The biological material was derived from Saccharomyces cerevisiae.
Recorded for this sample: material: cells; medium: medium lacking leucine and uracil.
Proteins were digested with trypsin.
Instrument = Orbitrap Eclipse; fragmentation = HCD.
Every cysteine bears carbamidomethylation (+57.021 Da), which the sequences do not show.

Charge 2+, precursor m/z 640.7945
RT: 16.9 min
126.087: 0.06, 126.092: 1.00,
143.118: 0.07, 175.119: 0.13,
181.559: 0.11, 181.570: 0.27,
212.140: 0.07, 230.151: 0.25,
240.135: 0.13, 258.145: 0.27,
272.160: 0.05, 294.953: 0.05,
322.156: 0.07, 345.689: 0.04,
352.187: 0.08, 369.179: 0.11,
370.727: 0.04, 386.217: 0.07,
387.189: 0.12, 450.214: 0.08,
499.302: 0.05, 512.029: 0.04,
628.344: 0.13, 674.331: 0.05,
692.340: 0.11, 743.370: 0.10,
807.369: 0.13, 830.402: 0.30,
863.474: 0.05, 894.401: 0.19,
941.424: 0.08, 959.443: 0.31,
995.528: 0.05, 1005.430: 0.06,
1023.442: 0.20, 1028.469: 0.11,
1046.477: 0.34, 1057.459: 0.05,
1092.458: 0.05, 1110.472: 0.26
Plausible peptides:
1) K[Acetyl]SESDELQM[Oxidation]R (98%)
Elemental formula: C50H85N15O22S
Theoretical neutral mass: 1279.5714 Da
Error: +2.4 ppm
Source protein: Exosome complex component RRP4 (RRP4, P38792)
Protein positions: 151-160
Organism: Saccharomyces cerevisiae
Order not fixed by the main ion series: E6-L7
Fragment annotation: y1 175.119; y2 322.156; y3 450.214; y5 692.340; y6 807.369; y7 894.401; y8 1023.442; y9 1110.472; b2 258.145; b3 387.189; y3-CH4SO 386.217; y4-CH4SO 499.302; y5-CH4SO 628.344; y5-H2O 674.331; y6-CH4SO 743.370; y7-CH4SO 830.402; y8-CH4SO 959.443; y8-H2O 1005.430; y9-CH4SO 1046.477; y9-H2O 1092.458; b2-H2O 240.135; b3-H2O 369.179; b8-H2O 941.424; a1 143.118; a2 230.151; immonium K(ac)-NH3 126.092